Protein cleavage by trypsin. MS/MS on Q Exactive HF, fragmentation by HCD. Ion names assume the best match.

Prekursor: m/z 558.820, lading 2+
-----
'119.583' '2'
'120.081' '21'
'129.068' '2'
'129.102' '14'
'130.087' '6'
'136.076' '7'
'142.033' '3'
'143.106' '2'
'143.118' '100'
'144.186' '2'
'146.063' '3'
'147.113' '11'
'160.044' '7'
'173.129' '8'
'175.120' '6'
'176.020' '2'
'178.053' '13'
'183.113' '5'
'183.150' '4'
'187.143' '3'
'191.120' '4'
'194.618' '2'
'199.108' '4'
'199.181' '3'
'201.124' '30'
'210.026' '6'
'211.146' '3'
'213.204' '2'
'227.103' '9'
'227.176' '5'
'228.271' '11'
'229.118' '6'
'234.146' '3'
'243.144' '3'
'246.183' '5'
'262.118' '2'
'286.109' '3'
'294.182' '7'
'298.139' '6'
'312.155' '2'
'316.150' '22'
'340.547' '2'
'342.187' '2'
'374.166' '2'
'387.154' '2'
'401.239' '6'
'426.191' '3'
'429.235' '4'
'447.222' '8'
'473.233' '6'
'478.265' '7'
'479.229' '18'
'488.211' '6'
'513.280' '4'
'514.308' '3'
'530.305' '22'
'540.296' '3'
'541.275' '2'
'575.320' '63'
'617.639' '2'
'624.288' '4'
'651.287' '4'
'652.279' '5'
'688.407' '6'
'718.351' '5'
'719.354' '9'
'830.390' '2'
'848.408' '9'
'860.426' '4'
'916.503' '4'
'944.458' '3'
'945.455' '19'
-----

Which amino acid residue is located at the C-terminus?
Lysine (K).

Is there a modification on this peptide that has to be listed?
No modification to report.

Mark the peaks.
120.081	F immonium
129.102	y1-H2O
130.087	y1-NH3
147.113	y1
173.129	a2
183.113	b2-H2O
201.124	b2
234.146	y2
298.139	b3-H2O
316.150	b3
401.239	a4
429.235	b4
478.265	y4
575.320	y5
688.407	y6

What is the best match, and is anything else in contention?
LSDIIPPFSK 99%